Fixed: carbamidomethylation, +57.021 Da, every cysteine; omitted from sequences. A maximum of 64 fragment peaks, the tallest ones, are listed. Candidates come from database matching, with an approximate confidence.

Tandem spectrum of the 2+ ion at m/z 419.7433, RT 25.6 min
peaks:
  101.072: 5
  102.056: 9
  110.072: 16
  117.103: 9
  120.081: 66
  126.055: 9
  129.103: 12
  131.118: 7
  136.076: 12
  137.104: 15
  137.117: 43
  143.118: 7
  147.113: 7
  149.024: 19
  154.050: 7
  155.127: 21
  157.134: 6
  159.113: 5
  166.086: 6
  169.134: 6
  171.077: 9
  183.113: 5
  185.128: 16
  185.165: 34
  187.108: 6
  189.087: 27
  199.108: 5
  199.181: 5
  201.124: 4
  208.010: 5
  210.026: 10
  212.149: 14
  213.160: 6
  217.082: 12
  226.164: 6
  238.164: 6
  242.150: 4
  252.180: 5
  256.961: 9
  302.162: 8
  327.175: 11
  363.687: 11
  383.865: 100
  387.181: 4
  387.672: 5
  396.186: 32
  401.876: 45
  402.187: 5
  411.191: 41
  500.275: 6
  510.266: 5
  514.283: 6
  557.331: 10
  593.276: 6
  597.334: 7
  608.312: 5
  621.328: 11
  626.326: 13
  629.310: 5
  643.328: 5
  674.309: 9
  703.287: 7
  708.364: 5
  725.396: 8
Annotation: y1 +K(+8) (155.127); y2 +G (212.149); y3 +D (327.175); y6 +EAV (626.326); y7 +V (725.396); b2 +LV (213.160); y1-18 (137.117); y6-18 (608.312); y7-17 (708.364); a2 (185.165); immonium E (102.056)
Putative peptide: LVEAVDGK(+8) 75%
Neutral mass: 837.472 Da

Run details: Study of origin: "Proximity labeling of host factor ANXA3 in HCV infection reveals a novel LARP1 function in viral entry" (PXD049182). Conditions of this sample: organism: Homo sapiens; hepatitis C virus; strain: Huh7.5; material: cell lysate streptavidin pull-down; extract: biotinylated proteins, streptavidin enrichment, in-gel trypsin digest. The sample was digested using trypsin. Fragmentation: HCD; instrument: Q Exactive.